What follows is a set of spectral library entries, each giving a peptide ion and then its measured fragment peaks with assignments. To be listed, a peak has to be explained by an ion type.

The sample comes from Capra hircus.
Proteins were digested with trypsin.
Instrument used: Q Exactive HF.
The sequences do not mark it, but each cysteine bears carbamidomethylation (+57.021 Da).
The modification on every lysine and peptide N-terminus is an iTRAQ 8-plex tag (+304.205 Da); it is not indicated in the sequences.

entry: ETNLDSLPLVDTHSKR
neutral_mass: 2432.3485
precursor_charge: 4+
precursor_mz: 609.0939
mz: [102.055, 110.071, 175.119, 183.149, 203.066, 211.144, 216.098, 229.117, 305.209, 406.258, 416.259, 425.240, 434.251, 452.934, 466.780, 515.782, 517.288, 524.293, 535.298, 573.828, 621.350, 630.370, 631.333, 632.320, 649.341, 669.893, 670.385, 677.423, 678.896, 694.452, 762.424, 814.483, 831.504, 836.456, 860.432, 877.452, 932.554, 936.485, 946.473, 964.483, 1030.555, 1047.580, 1146.649, 1259.727, 1356.782]
rel: [40, 380, 235, 576, 74, 404, 71, 64, 137, 40, 66, 94, 655, 81, 498, 45, 176, 176, 200, 469, 71, 363, 139, 75, 999, 85, 96, 41, 937, 104, 179, 55, 105, 86, 42, 371, 167, 57, 433, 269, 42, 155, 124, 44, 43]
annotation: ["imm. E", "imm. H", "y1+", "internal LP-CO", "internal DS", "internal LP", "internal TN", "internal LD", "whole tag", "a1+", "y4++", "internal PLVD", "b1+", "y9+++", "y5++", "y6-NH3++", "b2-H2O+", "y6++", "b2+", "y7++", "a3+", "y8++", "b3-H2O+", "b3-NH3+", "b3+", "y9-H2O++", "y9-NH3++", "y3-NH3+", "y9++", "y3+", "b4+", "y4-NH3+", "y4+", "y12++", "b5-NH3+", "b5+", "y5+", "a6+", "b6-H2O+", "b6+", "y6-NH3+", "y6+", "y7+", "y8+", "y9+"]
Certainty: 99%